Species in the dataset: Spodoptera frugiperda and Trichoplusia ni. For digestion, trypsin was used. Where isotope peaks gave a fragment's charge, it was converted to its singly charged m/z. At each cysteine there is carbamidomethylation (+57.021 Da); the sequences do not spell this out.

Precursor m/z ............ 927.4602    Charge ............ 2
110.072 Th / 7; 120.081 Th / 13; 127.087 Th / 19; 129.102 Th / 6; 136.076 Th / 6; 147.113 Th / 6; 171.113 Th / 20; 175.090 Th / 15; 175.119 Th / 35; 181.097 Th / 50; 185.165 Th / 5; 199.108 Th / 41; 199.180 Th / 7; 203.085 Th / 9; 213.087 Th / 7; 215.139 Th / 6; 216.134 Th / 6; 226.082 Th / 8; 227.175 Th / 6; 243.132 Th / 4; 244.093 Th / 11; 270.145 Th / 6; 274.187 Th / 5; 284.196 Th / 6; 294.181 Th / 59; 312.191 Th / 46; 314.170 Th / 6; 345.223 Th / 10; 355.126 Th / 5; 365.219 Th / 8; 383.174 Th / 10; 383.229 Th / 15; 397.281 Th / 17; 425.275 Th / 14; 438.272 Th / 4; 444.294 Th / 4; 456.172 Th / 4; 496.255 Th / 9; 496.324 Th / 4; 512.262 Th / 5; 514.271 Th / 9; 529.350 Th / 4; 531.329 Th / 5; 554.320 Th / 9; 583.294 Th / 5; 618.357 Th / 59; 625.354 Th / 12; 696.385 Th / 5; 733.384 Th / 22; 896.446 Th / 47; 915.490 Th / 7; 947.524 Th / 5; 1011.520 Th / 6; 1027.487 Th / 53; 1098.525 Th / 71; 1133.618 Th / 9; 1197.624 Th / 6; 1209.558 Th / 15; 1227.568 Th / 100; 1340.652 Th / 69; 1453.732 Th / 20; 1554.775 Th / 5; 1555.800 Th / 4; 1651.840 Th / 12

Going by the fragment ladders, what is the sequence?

Precursor m/z 927.4602, charge 2+, neutral mass 1852.906 Da.

y ladder as read from the C-terminus, with water plus a proton (19.018) as the base:
y1 175.119: +156.101 = R
y2 274.187: +99.068 = V
y3 345.223: +71.036 = A
y4 444.294: +99.071 = V
y5 531.329: +87.035 = S
y6 618.357: +87.028 = S
y7 733.384: +115.027 = D
y8 896.446: +163.062 = Y
y9 1027.487: +131.041 = M
y10 1098.525: +71.038 = A
y11 1227.568: +129.043 = E
y12 1340.652: +113.084 = L/I
y13 1453.732: +113.080 = L/I
y14 1554.775: +101.043 = T
y15 1651.840: +97.065 = P
Difference between MH+ and the last y ion: 202.07 = tentatively A + M, or D + S, order unknown

From the N-terminus, the b series, with one proton (1.007) as its origin:
b2 203.085: +202.078 = tentatively A + M, or D + S, or T + T, order unknown
b? 514.271: +311.186 = unidentified residues

These steps get as far as [202.078]PTLLEAMYDSSVAVR, leaving the gaps open. L = Leu or Ile.

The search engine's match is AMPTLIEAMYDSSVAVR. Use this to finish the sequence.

AM weighs 202.078, for the gap of 202.078.
Total: 1852.906 Da calculated, 1852.906 Da from the precursor.

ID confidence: near certain, 99%
Assignments:
Y immonium	136.076
internal-VA	171.113
a2	175.090
y1	175.119
internal-PT-H2O	181.097
internal-PT	199.108
internal-LI-CO	199.180
b2	203.085
internal-TL	215.139
internal-LI	227.175
internal-IE	243.132
y2	274.187
internal-PTL-H2O	294.181
internal-PTL	312.191
internal-IEA	314.170
y3	345.223
b4-H2O	383.174
internal-PTLI	425.275
y4	444.294
b5-H2O	496.255
b5	514.271
y5	531.329
internal-PTLIE	554.320
y6	618.357
internal-PTLIEA	625.354
y7	733.384
y8	896.446
y9	1027.487
y10	1098.525
y11-H2O	1209.558
y11	1227.568
y12	1340.652
y13	1453.732
y14	1554.775
y15	1651.840